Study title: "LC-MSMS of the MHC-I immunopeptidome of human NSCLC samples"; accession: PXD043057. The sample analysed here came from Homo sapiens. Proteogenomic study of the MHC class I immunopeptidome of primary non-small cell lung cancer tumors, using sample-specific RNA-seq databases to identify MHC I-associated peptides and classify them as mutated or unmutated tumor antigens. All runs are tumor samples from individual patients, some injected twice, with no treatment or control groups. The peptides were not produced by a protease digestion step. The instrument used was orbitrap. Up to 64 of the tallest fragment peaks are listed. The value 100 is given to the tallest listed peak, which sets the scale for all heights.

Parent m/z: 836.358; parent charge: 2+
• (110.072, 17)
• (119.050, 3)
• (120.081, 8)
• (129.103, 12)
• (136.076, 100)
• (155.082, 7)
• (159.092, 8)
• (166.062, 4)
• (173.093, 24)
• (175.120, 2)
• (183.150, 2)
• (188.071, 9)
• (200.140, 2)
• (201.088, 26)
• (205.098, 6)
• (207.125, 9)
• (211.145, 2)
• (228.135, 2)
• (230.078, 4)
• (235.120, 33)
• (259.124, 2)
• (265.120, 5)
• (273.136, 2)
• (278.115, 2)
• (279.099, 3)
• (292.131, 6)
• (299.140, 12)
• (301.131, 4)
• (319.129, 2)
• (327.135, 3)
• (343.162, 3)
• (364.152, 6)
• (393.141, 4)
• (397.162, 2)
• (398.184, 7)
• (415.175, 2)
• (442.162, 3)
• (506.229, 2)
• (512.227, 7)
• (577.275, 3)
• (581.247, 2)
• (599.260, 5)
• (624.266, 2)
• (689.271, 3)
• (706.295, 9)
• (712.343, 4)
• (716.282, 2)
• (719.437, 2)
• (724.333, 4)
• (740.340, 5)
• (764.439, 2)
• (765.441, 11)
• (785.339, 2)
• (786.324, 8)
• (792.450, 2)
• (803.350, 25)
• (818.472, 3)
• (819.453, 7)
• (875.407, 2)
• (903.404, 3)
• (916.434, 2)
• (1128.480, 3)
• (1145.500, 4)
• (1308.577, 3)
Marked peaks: 205.098 -> y1, 292.131 -> y2, 706.295 -> y5, 803.350 -> y6, 916.434 -> y7, 1145.500 -> y9, 1308.577 -> y10, 201.088 -> b2, 364.152 -> b3, 689.271 -> y5-NH3, 785.339 -> y6-H2O, 786.324 -> y6-NH3, 1128.480 -> y9-NH3, 173.093 -> a2, 183.150 -> internal LP-CO, 200.140 -> internal NL-CO, 207.125 -> internal PH-CO, 211.145 -> internal LP, 228.135 -> internal NL, 230.078 -> internal DN, 235.120 -> internal PH, 273.136 -> internal HY-CO, 278.115 -> internal YN, 279.099 -> internal YD, 299.140 -> internal YY-CO, 301.131 -> internal HY, 327.135 -> internal YY, 343.162 -> internal DNL, 393.141 -> internal YDN, 398.184 -> internal PHY, 415.175 -> internal HYN, 442.162 -> internal YYD, 506.229 -> internal YDNL, 512.227 -> internal PHYN, 599.260 -> internal PHYNS, 110.072 -> immonium H, 136.076 -> immonium Y, 159.092 -> immonium W
Putative IDs:
1) AEYYDNLPHYNSW (0.99)
Mods: none; Chemical formula: C78H98N18O24; Explained intensity: 77%; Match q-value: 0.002; Precursor neutral mass: 1670.701 Da